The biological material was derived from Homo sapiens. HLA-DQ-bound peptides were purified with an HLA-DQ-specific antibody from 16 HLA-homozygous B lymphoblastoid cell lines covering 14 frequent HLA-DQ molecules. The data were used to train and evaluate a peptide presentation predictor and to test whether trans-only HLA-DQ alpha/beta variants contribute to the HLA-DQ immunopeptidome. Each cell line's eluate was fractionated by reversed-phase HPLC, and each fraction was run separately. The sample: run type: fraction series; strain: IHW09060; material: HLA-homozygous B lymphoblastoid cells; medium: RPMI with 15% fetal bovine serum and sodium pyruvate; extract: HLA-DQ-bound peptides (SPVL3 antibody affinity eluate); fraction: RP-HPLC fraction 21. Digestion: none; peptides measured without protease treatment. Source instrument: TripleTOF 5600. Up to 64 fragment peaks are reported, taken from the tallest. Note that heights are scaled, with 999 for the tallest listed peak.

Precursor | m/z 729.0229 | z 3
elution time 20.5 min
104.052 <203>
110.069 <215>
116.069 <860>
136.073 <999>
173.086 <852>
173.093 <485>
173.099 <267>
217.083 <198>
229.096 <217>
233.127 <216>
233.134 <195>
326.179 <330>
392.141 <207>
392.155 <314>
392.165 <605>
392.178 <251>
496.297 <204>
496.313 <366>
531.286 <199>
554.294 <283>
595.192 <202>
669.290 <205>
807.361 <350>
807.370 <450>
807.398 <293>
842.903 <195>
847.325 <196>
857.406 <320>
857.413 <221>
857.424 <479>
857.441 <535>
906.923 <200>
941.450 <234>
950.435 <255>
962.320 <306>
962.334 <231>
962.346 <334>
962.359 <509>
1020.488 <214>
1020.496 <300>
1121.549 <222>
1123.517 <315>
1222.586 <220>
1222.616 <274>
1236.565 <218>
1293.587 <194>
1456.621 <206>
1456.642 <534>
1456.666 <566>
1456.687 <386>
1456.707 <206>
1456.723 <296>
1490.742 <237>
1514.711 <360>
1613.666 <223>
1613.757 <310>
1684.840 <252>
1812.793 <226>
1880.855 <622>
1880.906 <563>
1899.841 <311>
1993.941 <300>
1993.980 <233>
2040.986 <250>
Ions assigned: 116.069 y1+, 173.093 y2+, 229.096 b2+, 392.165 b3+, 1514.711 b13+, 1613.757 b14+, 807.370 b14++, 842.903 b15++, 1812.793 b16+, 906.923 b16++, 1899.841 b17+, 950.435 b17++, 554.294 y6-H2O+, 941.450 b17-H2O++, 104.052 M immonium, 110.069 H immonium, 136.073 Y immonium
Rank 1: MPYPDETNLHTTNVAQSIGP
Assignment confidence: strong, 90%
Alternatives: none close
Mods: none; Molecular formula: C94H145N25O33S; Matched intensity: 30%; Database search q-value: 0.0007; Protein's organism: Homo sapiens; Precursor neutral mass: 2184.047 Da; Residues whose order the peaks leave open: M1-P2, P4-N13